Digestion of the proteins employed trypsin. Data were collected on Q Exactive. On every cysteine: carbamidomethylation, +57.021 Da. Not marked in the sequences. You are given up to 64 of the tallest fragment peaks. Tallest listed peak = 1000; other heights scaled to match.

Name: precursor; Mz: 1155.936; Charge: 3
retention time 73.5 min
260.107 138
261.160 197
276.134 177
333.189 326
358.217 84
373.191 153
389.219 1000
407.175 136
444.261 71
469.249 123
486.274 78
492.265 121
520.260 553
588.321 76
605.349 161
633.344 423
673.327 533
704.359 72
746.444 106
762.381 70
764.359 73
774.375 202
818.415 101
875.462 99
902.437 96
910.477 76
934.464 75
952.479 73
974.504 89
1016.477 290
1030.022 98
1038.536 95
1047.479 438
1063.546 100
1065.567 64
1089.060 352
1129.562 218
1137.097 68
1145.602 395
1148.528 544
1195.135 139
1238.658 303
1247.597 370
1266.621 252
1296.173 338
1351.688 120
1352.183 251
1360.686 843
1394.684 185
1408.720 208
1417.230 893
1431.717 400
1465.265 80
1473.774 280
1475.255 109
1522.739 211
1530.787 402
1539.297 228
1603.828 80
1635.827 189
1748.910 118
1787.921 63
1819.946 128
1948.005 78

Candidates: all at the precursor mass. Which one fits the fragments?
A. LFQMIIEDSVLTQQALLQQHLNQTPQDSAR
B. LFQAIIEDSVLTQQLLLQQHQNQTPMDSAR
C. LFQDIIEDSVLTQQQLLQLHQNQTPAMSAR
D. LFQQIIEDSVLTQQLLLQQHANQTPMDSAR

A fits best. Matching the b and y ions to the spectrum gives 30 for A, 4 for B, 5 for C and 5 for D.

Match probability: 99%
Peak annotations:
333.19 y3 +SAR
673.33 y6 +PQD
774.38 y7 +T
902.44 y8 +Q
1016.48 y9 +N
1129.56 y10 +L
1266.62 y11 +H
1394.68 y12 +Q
1522.74 y13 +Q
1635.83 y14 +L
818.42 y14++
1748.91 y15 +L
1819.95 y16 +A
910.48 y16++
1948.01 y17 +Q
974.50 y17++
1038.54 y18++ +Q
1089.06 y19++ +T
1145.60 y20++ +L
1195.14 y21++ +V
1238.66 y22++ +S
1296.17 y23++ +D
1360.69 y24++ +E
1417.23 y25++ +I
1473.77 y26++ +I
1539.30 y27++ +M
261.16 b2 +LF
389.22 b3 +Q
520.26 b4 +M
633.34 b5 +I
1030.02 y18-NH3++
1137.10 y20-NH3++
1351.69 y24-H2O++
1352.18 y24-NH3++
1408.72 y25-NH3++
1465.27 y26-NH3++
1530.79 y27-NH3++
492.27 a4
605.35 a5
260.11 int(QM)
276.13 int(FQ)
358.22 int(MII)
373.19 int(QMI)
407.18 int(FQM)
486.27 int(QMII)